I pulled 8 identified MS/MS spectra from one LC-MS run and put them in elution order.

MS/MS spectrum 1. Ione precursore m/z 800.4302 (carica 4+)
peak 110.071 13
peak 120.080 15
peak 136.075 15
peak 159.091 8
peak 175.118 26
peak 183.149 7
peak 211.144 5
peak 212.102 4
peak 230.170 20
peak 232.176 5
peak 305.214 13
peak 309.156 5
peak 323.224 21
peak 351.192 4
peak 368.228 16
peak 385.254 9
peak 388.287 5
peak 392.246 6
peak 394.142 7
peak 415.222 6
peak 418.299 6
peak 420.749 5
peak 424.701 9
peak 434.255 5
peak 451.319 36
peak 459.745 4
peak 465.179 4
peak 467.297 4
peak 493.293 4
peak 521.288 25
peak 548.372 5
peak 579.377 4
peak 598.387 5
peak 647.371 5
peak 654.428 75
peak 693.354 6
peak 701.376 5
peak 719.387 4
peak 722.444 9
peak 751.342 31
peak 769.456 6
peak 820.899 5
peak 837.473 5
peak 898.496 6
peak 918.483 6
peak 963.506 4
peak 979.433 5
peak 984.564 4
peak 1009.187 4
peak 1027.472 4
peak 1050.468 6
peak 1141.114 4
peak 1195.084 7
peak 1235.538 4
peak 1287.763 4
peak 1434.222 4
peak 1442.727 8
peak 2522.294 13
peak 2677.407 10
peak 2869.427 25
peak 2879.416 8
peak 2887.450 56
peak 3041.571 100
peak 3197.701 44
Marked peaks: y1 +R = 175.118, y3 +PL = 385.254, y6 +GIV = 654.428, y7 +D = 769.456, y8 +E = 898.496, y10++ +IK(+304.21) = 722.444, y12++ +DD = 837.473, y14++ +TE(+21.98) = 963.506, y17++ +LEL = 1141.114, b1 +(+304.21)-S = 392.246, b2 +E = 521.288, b4 +PT = 719.387, b6 +QA = 918.483, y3-NH3 = 368.228, y4-NH3 = 467.297, b4-H2O = 701.376, a2 = 493.293, intact tag = 305.214
ID: (+304.21)-SEPTQALELTEDDIK(+304.21)EDGIVPLR + a sodium ion in place of a proton (+21.982 Da) (site open) [0.90]

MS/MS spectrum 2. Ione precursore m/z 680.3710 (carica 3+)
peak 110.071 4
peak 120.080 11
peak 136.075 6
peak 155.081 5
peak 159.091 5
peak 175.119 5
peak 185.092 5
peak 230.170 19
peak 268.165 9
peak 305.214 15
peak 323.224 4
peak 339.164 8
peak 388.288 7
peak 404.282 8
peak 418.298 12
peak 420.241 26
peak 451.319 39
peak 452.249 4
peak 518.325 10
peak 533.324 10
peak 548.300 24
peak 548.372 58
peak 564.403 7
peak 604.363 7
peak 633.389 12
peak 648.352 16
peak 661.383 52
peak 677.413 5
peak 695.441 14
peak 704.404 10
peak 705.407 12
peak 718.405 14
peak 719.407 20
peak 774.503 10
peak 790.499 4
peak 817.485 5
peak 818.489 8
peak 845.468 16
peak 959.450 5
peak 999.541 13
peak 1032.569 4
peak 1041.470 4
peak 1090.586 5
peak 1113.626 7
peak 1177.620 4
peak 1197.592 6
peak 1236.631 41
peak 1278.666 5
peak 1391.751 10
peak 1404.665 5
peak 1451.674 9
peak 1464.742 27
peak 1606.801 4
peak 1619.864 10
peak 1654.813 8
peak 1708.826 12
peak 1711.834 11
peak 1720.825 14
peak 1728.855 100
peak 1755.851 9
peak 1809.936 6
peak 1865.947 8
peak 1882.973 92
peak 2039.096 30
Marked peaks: y1 +K(+304.21) = 451.319, y2 +I = 564.403, y3 +M = 695.441, y6 +PE(+21.98)F = 1090.586, y7 +S = 1177.620, y8 +T = 1278.666, y9 +I = 1391.751, y11 +ID = 1619.864, b1 +(+304.21)-D = 420.241, b2 +I = 533.324, b3 +D = 648.352, b8 = 1197.592, precursor = 2039.096, F immonium = 120.080, intact tag = 305.214
ID: (+304.21)-DIDITSPEFMIK(+304.21) with a sodium ion in place of a proton (+21.982 Da); the site is not settled [0.90]

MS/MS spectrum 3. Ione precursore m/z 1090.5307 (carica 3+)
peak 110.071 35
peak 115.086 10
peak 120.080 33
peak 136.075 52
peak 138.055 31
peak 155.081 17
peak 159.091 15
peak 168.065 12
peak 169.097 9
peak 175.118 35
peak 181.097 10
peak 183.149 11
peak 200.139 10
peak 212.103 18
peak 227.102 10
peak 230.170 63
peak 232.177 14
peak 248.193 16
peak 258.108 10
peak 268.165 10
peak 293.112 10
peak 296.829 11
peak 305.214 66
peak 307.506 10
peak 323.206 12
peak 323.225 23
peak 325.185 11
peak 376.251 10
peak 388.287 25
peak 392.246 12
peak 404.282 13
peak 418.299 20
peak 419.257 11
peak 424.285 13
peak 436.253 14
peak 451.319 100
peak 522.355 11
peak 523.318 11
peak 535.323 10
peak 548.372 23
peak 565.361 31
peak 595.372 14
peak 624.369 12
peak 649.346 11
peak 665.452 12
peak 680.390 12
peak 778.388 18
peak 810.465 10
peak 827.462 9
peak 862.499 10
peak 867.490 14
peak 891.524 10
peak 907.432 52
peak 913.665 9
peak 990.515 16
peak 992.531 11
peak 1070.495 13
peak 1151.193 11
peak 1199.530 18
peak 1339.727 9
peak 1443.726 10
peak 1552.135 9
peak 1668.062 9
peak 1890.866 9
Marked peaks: y1 +K(+304.21) = 451.319, y2 +N = 565.361, y3 +N(+0.98) = 680.390, y4 +F = 827.462, y5 +Y = 990.515, b1 +(+304.21)-S = 392.246, b3 +EQ = 649.346, b4 +E = 778.388, b5 +E = 907.432, b6 +Y = 1070.495, b7 +E = 1199.530, int(AEG) = 258.108, int(PVQ) = 325.185, F immonium = 120.080, Y immonium = 136.075, W immonium = 159.091, intact tag = 305.214
ID: (+304.21)-SEQEEYEAEGIAWEPVQYFN(+0.98)NK(+304.21) [0.95]
Molecular formula: C135[13C]14H215N29[15N]4O49 | Error: +0.2 ppm | Residues whose order the peaks leave open: E2-Q3, A8-Q17

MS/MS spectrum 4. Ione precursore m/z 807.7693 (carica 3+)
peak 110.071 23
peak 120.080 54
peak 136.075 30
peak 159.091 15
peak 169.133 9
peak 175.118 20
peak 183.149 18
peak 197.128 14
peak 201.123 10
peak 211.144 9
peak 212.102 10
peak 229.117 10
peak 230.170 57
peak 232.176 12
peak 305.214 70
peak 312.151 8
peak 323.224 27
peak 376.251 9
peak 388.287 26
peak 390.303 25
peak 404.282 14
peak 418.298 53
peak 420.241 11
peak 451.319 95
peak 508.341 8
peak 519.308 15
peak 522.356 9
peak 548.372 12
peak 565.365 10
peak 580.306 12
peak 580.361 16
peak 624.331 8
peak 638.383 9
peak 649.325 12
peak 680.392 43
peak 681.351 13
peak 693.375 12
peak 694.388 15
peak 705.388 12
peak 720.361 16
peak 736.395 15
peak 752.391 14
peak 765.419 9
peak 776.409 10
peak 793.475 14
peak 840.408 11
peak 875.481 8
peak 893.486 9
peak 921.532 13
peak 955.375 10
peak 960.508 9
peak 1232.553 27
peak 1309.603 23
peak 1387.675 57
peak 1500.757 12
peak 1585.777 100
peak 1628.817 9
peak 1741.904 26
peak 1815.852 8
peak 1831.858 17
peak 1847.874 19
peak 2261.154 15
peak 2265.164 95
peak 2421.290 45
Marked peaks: y1 +K(+304.21) = 451.319, y2 +E = 580.361, y9 = 1387.675, y10 +L = 1500.757, y11 +Q = 1628.817, y12 +L = 1741.904, b1 +(+304.21)-I = 418.298, b2 +F = 565.365, b3 +D = 680.392, b4 +L = 793.475, b5 +Q = 921.532, a1 = 390.303, precursor = 2421.290, F immonium = 120.080, intact tag = 305.214
ID: (+304.21)-IFDLQLPNFNPSEEK(+304.21), carrying a sodium ion in place of a proton (+21.982 Da) at an undetermined site [0.90]

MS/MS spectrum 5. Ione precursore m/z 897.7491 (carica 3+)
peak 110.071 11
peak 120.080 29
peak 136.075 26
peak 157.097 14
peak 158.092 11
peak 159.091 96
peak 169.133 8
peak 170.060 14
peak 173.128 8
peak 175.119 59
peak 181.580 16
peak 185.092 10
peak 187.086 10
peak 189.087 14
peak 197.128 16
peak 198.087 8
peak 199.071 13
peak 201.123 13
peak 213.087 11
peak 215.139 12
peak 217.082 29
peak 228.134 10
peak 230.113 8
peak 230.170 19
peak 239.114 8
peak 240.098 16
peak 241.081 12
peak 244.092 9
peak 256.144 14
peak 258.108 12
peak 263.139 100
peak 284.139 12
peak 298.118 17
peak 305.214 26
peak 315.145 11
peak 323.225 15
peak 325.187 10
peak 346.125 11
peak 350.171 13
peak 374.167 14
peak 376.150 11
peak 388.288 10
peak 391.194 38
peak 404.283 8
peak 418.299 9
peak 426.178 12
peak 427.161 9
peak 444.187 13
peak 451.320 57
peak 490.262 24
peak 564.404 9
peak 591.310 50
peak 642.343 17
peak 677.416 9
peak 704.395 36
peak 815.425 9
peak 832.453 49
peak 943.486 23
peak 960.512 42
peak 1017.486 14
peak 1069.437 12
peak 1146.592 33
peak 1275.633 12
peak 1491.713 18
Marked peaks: y1 +R = 175.119, y3 +TD = 391.194, y4 +V = 490.262, y5 +T = 591.310, y6 +L = 704.395, y7 +Q = 832.453, y8 +Q = 960.512, y9 +W = 1146.592, y10 +E = 1275.633, y12 +SE = 1491.713, b2 +QE = 258.108, b3 +W = 444.187, y1-NH3 = 158.092, y3-NH3 = 374.167, y7-NH3 = 815.425, y8-NH3 = 943.486, b2-H2O = 240.098, b2-NH3 = 241.081, b3-H2O = 426.178, b3-NH3 = 427.161, b9-H2O = 1069.437, a2 = 230.113, int(IS-CO) = 173.128, int(SE-CO) = 189.087, int(LT-H2O) = 197.128, int(SE-H2O) = 199.071, int(IS) = 201.123, int(LT) = 215.139, int(SE) = 217.082, int(PW-CO) = 256.144, int(PW) = 284.139, int(WQ) = 315.145, int(SEE) = 346.125, W immonium = 159.091
ID: QEWSGPWSEISEEWQQLTVTDR [0.99]
Molecular formula: C119H171N31O41 | Error: +0.2 ppm | Residues whose order the peaks leave open: Q1-E2, S4-I10, S11-E12, T20-D21

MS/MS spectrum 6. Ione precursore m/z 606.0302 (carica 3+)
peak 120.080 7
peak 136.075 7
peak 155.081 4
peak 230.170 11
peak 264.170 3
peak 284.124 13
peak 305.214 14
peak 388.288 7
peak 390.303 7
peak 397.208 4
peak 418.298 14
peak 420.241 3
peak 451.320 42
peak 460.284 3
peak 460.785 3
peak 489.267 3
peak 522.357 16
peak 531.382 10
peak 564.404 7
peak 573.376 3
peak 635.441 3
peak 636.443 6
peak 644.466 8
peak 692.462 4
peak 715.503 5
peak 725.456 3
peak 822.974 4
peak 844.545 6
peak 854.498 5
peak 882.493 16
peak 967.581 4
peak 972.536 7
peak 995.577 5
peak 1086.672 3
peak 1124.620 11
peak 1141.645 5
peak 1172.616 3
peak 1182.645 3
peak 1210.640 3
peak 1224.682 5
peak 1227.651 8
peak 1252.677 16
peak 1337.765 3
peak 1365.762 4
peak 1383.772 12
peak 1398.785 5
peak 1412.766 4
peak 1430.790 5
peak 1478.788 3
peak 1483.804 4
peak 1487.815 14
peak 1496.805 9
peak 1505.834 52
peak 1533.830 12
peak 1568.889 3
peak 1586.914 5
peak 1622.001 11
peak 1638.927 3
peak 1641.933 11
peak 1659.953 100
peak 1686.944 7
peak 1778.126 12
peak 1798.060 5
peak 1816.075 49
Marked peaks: y1 +K(+304.21) = 451.320, y2 +L = 564.404, y3 +Q = 692.462, y7 = 1172.616, y9 +LL = 1398.785, b1 +(+304.21)-I = 418.298, b2 +L = 531.382, b3 +L = 644.466, b4 +A = 715.503, b5 +E(+37.95) = 882.493, b6 +L = 995.577, b7 +E = 1124.620, b8 +Q = 1252.677, b9 +L = 1365.762, a1 = 390.303, a5 = 854.498, a6 = 967.581, a8 = 1224.682, a9 = 1337.765, precursor = 1816.075, intact tag = 305.214
ID: (+304.21)-ILLAELEQLK(+304.21) with a calcium ion in place of two protons (+37.947 Da) (unlocalised) [0.90]

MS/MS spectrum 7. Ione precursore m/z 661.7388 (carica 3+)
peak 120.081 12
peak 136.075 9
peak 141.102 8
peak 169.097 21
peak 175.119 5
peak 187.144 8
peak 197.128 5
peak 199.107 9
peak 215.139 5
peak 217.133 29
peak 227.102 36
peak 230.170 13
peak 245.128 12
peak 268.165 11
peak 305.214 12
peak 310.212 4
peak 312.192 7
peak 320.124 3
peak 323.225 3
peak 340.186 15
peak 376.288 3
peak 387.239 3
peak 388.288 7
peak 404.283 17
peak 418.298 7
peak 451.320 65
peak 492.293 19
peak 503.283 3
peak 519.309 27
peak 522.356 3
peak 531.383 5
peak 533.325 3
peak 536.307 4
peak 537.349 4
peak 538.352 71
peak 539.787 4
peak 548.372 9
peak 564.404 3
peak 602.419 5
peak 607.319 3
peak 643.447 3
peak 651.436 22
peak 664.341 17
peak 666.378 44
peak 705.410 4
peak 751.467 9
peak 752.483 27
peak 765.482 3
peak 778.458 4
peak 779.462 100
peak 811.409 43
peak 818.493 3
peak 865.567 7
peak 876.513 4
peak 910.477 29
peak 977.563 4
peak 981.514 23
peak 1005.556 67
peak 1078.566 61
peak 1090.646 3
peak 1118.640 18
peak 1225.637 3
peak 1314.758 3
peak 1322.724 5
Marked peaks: y1 +K(+304.21) = 451.320, y2 +S = 538.352, y3 +L = 651.436, y4 +T = 752.483, y5 +I = 865.567, b1 +(+304.21)-V = 404.283, b2 +N(+0.98) = 519.309, b3 +F = 666.378, b4 +L = 779.462, b5 +P = 876.513, b6 +E = 1005.556, b7 +I = 1118.640, b9-H2O = 1314.758, a1 = 376.288, a4 = 751.467, a6 = 977.563, a7 = 1090.646, int(IT-CO) = 187.144, int(IT-H2O) = 197.128, int(PE-CO) = 199.107, int(IT) = 215.139, int(PE) = 227.102, int(LPE) = 340.186, F immonium = 120.081, intact tag = 305.214
ID: (+304.21)-VN(+0.98)FLPEIITLSK(+304.21) [0.99]
Molecular formula: C81[13C]14H157N15[15N]4O25 | Error: -0.2 ppm | Residues whose order the peaks leave open: none

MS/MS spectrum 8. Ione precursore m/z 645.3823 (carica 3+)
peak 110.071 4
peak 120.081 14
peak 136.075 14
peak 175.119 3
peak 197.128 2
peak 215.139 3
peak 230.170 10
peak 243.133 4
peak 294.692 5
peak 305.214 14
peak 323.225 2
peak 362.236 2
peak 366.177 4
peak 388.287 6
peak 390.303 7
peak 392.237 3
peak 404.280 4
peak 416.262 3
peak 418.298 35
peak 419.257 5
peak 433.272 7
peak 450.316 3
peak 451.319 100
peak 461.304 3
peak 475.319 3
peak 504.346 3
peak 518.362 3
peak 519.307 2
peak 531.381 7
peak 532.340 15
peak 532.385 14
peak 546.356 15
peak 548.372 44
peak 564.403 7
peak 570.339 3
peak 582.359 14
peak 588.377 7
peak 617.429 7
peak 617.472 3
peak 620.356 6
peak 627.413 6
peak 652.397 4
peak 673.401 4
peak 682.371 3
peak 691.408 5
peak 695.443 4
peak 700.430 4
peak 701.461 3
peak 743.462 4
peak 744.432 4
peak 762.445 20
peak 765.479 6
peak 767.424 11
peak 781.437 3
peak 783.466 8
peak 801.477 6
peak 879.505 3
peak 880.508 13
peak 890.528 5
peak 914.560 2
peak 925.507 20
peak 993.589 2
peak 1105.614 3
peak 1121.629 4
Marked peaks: y1 +K(+304.21) = 451.319, y2 +M = 582.359, y3 +I = 695.443, b1 +(+304.21)-I = 418.298, b3 +WS = 691.408, b4 +A = 762.445, b5 +Y = 925.507, b3-H2O = 673.401, b4-H2O = 744.432, a1 = 390.303, int(LE-CO) = 215.139, int(LE) = 243.133, Y immonium = 136.075, intact tag = 305.214
ID: (+304.21)-IWSAYLEAIMK(+304.21) picked at isotope +1 [0.90]
Molecular formula: C79[13C]14H147N15[15N]4O22S | Residues whose order the peaks leave open: W2-S3, L6-A8

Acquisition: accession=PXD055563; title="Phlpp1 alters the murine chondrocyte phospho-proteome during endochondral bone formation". Material from Mus musculus was analysed. The protease used was trypsin. Data were collected on Orbitrap Fusion Lumos.